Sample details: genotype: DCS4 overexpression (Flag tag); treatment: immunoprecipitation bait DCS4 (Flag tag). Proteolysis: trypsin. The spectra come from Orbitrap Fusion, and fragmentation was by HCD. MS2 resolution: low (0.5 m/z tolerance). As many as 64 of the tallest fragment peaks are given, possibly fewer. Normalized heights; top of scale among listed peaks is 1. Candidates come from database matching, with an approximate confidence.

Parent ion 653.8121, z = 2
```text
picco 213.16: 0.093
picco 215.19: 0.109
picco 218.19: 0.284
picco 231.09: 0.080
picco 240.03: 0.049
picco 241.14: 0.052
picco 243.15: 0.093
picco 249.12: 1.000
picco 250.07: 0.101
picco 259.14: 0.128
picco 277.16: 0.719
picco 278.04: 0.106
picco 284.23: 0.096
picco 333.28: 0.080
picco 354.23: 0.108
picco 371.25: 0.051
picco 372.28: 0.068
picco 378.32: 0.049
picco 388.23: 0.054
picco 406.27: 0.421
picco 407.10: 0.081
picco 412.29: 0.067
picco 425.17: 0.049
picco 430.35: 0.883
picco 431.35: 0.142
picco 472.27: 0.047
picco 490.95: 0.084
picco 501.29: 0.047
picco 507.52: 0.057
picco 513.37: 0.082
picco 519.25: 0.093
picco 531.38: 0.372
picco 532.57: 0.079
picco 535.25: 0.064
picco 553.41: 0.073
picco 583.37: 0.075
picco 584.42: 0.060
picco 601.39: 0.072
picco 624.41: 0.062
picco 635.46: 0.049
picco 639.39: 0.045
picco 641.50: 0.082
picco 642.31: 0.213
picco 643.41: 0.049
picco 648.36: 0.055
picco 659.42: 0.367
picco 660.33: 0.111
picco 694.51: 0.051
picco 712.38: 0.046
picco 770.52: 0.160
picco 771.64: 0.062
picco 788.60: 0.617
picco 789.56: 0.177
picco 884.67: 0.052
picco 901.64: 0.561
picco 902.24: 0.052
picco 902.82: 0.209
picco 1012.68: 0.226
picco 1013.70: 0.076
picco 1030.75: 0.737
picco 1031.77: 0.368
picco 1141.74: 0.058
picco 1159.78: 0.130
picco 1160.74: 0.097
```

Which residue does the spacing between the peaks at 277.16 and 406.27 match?
The gap comes to 129.11. The residue that fits is glutamate (E), residue mass 129.04.

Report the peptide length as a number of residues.
11 residues long.

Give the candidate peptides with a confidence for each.
FEELEQTPDAK (prob. 0.99)

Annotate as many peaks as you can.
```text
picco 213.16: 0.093 n/a
picco 215.19: 0.109 n/a
picco 218.19: 0.284 y2
picco 231.09: 0.080 n/a
picco 240.03: 0.049 n/a
picco 241.14: 0.052 n/a
picco 243.15: 0.093 n/a
picco 249.12: 1.000 a2
picco 250.07: 0.101 n/a
picco 259.14: 0.128 b2-H2O
picco 277.16: 0.719 b2
picco 278.04: 0.106 n/a
picco 284.23: 0.096 n/a
picco 333.28: 0.080 y3
picco 354.23: 0.108 n/a
picco 371.25: 0.051 n/a
picco 372.28: 0.068 n/a
picco 378.32: 0.049 a3
picco 388.23: 0.054 b3-H2O
picco 406.27: 0.421 b3
picco 407.10: 0.081 b3 13C
picco 412.29: 0.067 y4-H2O
picco 425.17: 0.049 n/a
picco 430.35: 0.883 y4
picco 431.35: 0.142 y4 13C
picco 472.27: 0.047 n/a
picco 490.95: 0.084 n/a
picco 501.29: 0.047 b4-H2O
picco 507.52: 0.057 n/a
picco 513.37: 0.082 y5-H2O
picco 519.25: 0.093 b4
picco 531.38: 0.372 y5
picco 532.57: 0.079 y5 13C
picco 535.25: 0.064 n/a
picco 553.41: 0.073 n/a
picco 583.37: 0.075 n/a
picco 584.42: 0.060 n/a
picco 601.39: 0.072 n/a
picco 624.41: 0.062 n/a
picco 635.46: 0.049 n/a
picco 639.39: 0.045 n/a
picco 641.50: 0.082 y6-H2O
picco 642.31: 0.213 n/a
picco 643.41: 0.049 n/a
picco 648.36: 0.055 b5
picco 659.42: 0.367 y6
picco 660.33: 0.111 y6 13C
picco 694.51: 0.051 n/a
picco 712.38: 0.046 n/a
picco 770.52: 0.160 y7-H2O
picco 771.64: 0.062 y7-H2O 13C
picco 788.60: 0.617 y7
picco 789.56: 0.177 y7 13C
picco 884.67: 0.052 y8-NH3
picco 901.64: 0.561 y8
picco 902.24: 0.052 n/a
picco 902.82: 0.209 n/a
picco 1012.68: 0.226 y9-H2O
picco 1013.70: 0.076 n/a
picco 1030.75: 0.737 y9
picco 1031.77: 0.368 y9 13C
picco 1141.74: 0.058 y10-H2O
picco 1159.78: 0.130 y10
picco 1160.74: 0.097 n/a
```